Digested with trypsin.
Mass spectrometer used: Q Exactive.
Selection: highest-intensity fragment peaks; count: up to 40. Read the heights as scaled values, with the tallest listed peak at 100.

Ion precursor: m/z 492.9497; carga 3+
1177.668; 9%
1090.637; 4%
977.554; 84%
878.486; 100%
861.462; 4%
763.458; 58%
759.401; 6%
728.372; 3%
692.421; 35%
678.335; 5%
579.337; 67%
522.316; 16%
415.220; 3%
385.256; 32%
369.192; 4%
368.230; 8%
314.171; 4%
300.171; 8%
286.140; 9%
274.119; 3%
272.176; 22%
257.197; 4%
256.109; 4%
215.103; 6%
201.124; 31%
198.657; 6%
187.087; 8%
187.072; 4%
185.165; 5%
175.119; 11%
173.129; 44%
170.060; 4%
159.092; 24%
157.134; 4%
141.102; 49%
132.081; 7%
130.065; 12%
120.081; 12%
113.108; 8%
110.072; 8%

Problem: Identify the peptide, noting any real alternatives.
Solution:
1) IWSIVDAIGHPIR [secure, 98%]

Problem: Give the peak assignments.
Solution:
immonium H	110.072
immonium W	159.092
int(SI-CO)	173.129
y1	175.119
int(DA)	187.072
int(SI)	201.124
int(VD)	215.103
int(WS-H2O)	256.109
a2	272.176
int(WS)	274.119
int(VDA)	286.140
b2	300.171
y3-NH3	368.230
b3-H2O	369.192
y3	385.256
int(SIVD)	415.220
y4	522.316
y5	579.337
y6	692.421
y7	763.458
y8-NH3	861.462
y8	878.486
y9	977.554
y10	1090.637
y11	1177.668

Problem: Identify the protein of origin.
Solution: Helicase HerA-like C-terminal domain-containing protein (TPHV1_260029, A0A0B7GYN9, Treponema phagedenis), residues 100 to 112; number of other genes with the same peptide: 1.

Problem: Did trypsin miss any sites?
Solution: No missed sites.